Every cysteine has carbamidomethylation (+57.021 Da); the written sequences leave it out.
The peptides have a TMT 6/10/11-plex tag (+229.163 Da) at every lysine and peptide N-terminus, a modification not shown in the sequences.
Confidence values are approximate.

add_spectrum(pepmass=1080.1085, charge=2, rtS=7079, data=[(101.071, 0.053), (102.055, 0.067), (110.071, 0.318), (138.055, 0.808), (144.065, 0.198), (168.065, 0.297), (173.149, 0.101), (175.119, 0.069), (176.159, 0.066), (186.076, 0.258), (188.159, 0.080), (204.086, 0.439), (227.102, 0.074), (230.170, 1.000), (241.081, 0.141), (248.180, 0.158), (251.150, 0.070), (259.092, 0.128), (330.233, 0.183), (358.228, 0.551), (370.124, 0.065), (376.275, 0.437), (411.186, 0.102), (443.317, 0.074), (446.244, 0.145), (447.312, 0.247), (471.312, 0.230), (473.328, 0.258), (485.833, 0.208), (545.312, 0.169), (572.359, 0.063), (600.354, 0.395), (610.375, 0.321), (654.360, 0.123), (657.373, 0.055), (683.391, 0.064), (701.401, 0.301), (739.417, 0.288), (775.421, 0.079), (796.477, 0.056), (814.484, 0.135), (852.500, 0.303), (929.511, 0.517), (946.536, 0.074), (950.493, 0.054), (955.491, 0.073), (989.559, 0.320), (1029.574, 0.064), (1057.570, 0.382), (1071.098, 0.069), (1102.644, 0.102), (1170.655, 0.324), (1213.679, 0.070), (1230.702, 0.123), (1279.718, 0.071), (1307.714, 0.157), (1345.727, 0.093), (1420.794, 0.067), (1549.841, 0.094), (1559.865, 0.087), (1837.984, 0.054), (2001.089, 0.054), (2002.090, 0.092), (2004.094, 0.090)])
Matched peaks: 376.275 = y1+ | 447.312 = y2+ | 610.375 = y3+ | 739.417 = y4+ | 852.500 = y5+ | 989.559 = y6+ | 1102.644 = y7+ | 1230.702 = y8+ | 1345.727 = y9+ | 1559.865 = y11+ | 358.228 = b1+ | 471.312 = b2+ | 600.354 = b3+ | 701.401 = b4+ | 814.484 = b5+ | 929.511 = b6+ | 1057.570 = b7+ | 1170.655 = b8+ | 1307.714 = b9+ | 654.360 = b9++ | 1420.794 = b10+ | 1549.841 = b11+ | 775.421 = b11++ | 1213.679 = y8-NH3+ | 683.391 = b4-H2O+ | 796.477 = b5-H2O+ | 330.233 = a1+ | 443.317 = a2+ | 572.359 = a3+ | 1029.574 = a7+ | 1279.718 = a9+ | 1071.098 = parent-H2O++ | 251.150 = LH internal | 101.071 = immonium Q | 102.055 = immonium E | 110.071 = immonium H | 230.170 = tag ion
Ranking:
- QLETIDQLHLEYAK: 0.99
Formula: C92[13C]8H161N21[15N]2O29; Matched intensity: 65%; Bond coverage: 13 of 13; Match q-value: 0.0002; Source protein: Alpha-actinin-4 (Actn4, P57780); Species: Mus musculus; Measured neutral mass: 2158.202 Da

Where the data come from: The sample under study is from Mus musculus. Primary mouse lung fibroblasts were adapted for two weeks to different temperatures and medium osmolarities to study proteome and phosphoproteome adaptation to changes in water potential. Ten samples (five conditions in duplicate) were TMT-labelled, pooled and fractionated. The sample: material: primary lung fibroblasts; tmt channels: control, hypoosmotic, hyperosmotic, low temperature, high temperature (duplicates) mixed in one run. Cleaved with trypsin. Instrument used: Q Exactive. Fragmentation used: HCD.